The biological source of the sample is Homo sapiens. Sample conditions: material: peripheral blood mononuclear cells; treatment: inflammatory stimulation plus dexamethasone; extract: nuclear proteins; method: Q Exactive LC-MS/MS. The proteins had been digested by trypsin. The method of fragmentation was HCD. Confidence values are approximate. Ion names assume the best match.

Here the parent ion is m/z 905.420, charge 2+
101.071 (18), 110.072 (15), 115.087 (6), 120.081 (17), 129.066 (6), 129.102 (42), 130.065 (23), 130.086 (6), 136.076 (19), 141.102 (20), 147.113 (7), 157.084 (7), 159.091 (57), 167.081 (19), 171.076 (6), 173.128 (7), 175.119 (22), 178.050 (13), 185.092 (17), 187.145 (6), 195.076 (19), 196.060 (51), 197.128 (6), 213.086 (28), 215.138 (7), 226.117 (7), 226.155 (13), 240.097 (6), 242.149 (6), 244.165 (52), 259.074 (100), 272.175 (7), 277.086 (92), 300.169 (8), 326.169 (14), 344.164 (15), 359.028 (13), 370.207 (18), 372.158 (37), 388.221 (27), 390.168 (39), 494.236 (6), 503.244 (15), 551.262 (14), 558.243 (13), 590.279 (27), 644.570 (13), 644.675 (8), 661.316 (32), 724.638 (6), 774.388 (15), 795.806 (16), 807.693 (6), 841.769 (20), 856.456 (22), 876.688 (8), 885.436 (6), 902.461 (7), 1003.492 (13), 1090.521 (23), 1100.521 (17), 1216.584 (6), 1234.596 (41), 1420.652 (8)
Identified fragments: imm(Q) 101.071 | y1-H2O+ 129.102 | y1-NH3+ 130.086 | y1+ 147.113 | imm(W) 159.091 | internal SP-H2O 167.081 | internal SP 185.092 | b2-CH4SO+ 213.086 | y2-H2O+ 226.155 | internal QL 242.149 | y2+ 244.165 | b2-H2O+ 259.074 | internal LW-CO 272.175 | b2+ 277.086 | internal LW 300.169 | b3-CH4SO+ 326.169 | y4-H2O+ 370.207 | b3-H2O+ 372.158 | y4+ 388.221 | b3+ 390.168 | y5+ 503.244 | b4-H2O+ 558.243 | y6+ 590.279 | y7+ 661.316 | y8+ 774.388 | y9-NH3+ 885.436 | y9+ 902.461 | y10+ 1003.492 | y11+ 1090.521 | y13-H2O+ 1216.584 | y13+ 1234.596 | y14+ 1420.652
Best hit: EM(ox)LWGSSTQLASDGSPK [0.99]
Mods: oxidation on M2 | Protein: Dedicator of cytokinesis protein 11 (DOCK11, Q5JSL3) | Position in protein: 426-442 | Residues whose order the peaks leave open: E1-M2, G5-S6, G14-S15